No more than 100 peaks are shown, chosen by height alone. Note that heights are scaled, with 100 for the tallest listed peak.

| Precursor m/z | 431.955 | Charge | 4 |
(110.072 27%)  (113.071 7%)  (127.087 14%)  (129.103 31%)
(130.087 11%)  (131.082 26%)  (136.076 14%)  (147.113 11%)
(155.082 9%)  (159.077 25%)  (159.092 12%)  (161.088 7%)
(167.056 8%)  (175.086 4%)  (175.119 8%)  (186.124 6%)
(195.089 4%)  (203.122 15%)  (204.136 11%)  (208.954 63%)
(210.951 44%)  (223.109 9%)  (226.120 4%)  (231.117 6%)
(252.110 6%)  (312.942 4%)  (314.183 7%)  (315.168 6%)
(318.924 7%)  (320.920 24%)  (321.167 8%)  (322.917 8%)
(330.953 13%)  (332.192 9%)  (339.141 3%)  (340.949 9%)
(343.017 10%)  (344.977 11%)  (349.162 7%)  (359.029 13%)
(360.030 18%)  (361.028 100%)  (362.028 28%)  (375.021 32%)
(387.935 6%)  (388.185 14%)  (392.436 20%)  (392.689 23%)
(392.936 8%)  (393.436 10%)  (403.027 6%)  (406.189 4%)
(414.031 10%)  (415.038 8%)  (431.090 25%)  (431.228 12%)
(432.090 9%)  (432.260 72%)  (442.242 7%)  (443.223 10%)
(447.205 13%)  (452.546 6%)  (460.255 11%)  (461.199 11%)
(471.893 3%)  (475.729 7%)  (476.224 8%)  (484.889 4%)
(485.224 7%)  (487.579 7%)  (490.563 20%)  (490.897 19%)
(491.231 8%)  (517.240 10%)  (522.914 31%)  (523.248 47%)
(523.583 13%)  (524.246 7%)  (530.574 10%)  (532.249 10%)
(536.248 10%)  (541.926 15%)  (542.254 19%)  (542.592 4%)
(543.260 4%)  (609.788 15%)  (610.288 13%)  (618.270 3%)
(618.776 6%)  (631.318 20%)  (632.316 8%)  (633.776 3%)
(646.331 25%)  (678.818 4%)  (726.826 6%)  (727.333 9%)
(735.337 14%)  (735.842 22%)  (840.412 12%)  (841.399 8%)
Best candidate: TGPGGHSYQGHWQQGK
Estimated confidence: secure
Theoretical neutral mass: 1723.7815 Da | Cleavages seen: 11 of 15 | Species: Homo sapiens
Ions assigned: 147.11 [y1], 204.14 [y2], 332.19 [y3], 460.26 [y4], 646.33 [y5], 840.41 [y7], 609.79 [y10++], 452.55 [y11+++], 735.34 [y13++], 490.56 [y13+++], 522.91 [y14+++], 392.44 [y14++++], 541.93 [y15+++], 159.08 [b2], 129.10 [y1-H2O], 130.09 [y1-NH3], 186.12 [y2-H2O], 314.18 [y3-H2O], 315.17 [y3-NH3], 442.24 [y4-H2O], 443.22 [y4-NH3], 476.22 [y8-NH3++], 726.83 [y13-NH3++], 131.08 [a2], 252.11 [internal GGH], 339.14 [internal GGHS], 349.16 [internal PGGH], 110.07 [Imm-H], 136.08 [Imm-Y], 159.09 [Imm-W], 392.69 [y14++++ 13C], 392.94 [y14++++ 13C2], 490.90 [y13+++ 13C], 491.23 [y13+++ 13C2], 523.25 [y14+++ 13C], 523.58 [y14+++ 13C2], 610.29 [y10++ 13C], 727.33 [y13-NH3++ 13C], 735.84 [y13++ 13C]

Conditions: Source organism: Homo sapiens. Dissociation method: HCD.